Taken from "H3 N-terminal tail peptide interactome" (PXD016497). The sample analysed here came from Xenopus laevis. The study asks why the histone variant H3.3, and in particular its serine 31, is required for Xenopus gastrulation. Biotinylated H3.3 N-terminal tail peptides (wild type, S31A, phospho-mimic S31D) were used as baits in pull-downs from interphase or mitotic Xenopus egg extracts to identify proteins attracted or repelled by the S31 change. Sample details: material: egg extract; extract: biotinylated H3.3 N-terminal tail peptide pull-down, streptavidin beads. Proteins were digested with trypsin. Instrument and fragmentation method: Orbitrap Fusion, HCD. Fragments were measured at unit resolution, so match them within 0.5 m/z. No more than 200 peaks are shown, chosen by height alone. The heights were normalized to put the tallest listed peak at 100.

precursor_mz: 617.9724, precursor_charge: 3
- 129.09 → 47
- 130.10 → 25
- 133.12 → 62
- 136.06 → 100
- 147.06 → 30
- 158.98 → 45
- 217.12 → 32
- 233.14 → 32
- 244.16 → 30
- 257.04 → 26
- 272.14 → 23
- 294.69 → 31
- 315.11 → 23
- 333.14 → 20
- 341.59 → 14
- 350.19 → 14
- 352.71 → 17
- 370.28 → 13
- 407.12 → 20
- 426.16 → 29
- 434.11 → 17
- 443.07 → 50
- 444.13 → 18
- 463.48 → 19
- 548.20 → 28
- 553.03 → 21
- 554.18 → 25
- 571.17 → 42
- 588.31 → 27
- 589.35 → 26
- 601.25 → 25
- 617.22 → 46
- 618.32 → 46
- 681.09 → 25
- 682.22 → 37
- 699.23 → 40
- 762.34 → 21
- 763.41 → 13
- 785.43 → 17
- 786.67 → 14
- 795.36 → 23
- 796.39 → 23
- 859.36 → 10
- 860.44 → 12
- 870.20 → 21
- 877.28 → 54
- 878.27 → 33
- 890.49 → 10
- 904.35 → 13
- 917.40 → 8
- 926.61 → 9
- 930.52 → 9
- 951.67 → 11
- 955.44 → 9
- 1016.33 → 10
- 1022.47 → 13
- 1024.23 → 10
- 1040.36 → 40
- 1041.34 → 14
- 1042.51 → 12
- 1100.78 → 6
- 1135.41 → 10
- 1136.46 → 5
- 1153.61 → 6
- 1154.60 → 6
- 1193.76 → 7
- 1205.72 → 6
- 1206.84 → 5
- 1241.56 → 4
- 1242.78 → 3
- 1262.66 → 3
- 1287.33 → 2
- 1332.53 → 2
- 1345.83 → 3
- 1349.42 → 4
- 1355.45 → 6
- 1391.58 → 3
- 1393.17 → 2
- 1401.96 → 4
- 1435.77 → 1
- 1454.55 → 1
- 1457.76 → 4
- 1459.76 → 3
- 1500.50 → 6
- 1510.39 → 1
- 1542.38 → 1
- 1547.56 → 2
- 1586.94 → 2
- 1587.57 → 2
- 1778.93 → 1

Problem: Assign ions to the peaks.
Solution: y1 +K = 147.06 | y2 +W = 333.14 | y3 +T = 434.11 | y4 +N = 548.20 | y6 +TL = 762.34 | y7 +D = 877.28 | y8 +Y = 1040.36 | y9 +L = 1153.61 | b2 +QQ = 257.04 | b3 +W = 443.07 | b4 +Q = 571.17 | b5 +Q = 699.23 | b5(2+) = 350.19 | y2-18 = 315.11 | y7-18 = 859.36 | y11-18 = 1391.58 | b3-17 = 426.16 | b4-17 = 554.18 | b5-17 = 682.22 | b6-17 = 795.36 | y1-18 or b2(2+) = 129.09 | immonium Y = 136.06 | immonium W = 158.98 | b3 iso1 = 444.13 | y6 iso1 = 763.41 | y7 iso1 = 878.27 | y8 iso1 = 1041.34

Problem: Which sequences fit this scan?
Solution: QQWQQLYDTLNTWK (confident, 99%)

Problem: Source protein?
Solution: Eukaryotic translation initiation factor 3 subunit M (eif3m.L, A0A1L8GJ07), residues 345 to 358.